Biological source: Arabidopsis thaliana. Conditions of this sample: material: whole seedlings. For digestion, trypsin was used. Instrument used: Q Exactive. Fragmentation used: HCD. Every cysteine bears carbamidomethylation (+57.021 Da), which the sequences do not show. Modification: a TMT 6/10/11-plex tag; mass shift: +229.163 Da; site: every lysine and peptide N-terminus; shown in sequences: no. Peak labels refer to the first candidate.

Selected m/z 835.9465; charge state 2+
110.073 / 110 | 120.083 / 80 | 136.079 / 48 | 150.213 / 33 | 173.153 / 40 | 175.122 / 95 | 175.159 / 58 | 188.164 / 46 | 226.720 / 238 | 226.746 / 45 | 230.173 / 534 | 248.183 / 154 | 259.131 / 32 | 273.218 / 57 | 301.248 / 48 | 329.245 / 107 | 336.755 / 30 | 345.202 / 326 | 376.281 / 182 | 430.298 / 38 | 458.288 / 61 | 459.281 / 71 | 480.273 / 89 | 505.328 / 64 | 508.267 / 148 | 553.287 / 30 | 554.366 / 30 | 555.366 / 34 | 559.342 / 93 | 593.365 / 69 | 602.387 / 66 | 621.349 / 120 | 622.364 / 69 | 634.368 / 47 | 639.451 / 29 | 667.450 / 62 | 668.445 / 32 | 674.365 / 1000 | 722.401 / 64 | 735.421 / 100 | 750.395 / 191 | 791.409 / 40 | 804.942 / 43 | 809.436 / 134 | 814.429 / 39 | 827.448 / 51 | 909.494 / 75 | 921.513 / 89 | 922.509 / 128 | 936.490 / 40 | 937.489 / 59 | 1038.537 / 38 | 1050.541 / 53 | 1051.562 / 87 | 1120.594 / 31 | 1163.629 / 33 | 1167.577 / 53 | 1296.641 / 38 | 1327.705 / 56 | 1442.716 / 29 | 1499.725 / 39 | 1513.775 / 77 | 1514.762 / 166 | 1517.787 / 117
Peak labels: 136.08 is imm. Y, 230.17 is cleaved tag, 345.20 is b1, 376.28 is y1, 480.27 is a2, 505.33 is y2, 508.27 is b2, 593.37 is a3, 621.35 is b3, 622.36 is b3 M+1, 634.37 is y3, 722.40 is a4, 735.42 is y4, 750.40 is b4, 827.45 is parent-NH3^2, 921.51 is y5, 936.49 is b5, 1050.54 is y6, 1163.63 is y7
Plausible peptides:
* DYLEWTEEK - confident, 99%
Modifications: only the fixed ones; Molecular formula: C71[13C]8H117N13[15N]2O24; Monoisotopic mass: 1669.8605 Da; Cleavages seen: 8 of 8; Precursor neutral mass: 1669.878 Da